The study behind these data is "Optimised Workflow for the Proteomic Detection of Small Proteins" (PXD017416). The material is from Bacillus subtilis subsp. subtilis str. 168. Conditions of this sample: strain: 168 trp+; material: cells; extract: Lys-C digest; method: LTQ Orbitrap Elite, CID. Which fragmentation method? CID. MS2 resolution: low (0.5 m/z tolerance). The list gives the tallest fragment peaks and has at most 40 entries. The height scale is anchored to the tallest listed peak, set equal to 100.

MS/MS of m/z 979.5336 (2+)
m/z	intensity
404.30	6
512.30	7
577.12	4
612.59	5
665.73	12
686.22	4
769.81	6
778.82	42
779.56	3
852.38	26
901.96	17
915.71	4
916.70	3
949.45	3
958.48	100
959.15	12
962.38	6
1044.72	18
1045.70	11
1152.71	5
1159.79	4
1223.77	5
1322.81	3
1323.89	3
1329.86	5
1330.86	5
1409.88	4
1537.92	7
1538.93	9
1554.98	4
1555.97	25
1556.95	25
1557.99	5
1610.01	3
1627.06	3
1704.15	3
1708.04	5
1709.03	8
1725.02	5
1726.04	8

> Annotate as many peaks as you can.
- y4, 404.30
- y12²⁺, 665.73
- y14²⁺, 778.82
- y15²⁺, 852.38
- y16²⁺, 901.96
- y8, 915.71
- y9, 1044.72
- y9 13C, 1045.70
- y10, 1159.79
- y12, 1329.86
- y12 13C, 1330.86
- y14-NH3, 1538.93
- b13, 1554.98
- y14, 1555.97
- y14 13C, 1556.95
- b15-NH3, 1708.04
- b15, 1725.02

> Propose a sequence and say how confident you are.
{"[+43.0058]-IVFPEGLDERILEAVSK": "90%"}

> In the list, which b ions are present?
b13 and b15.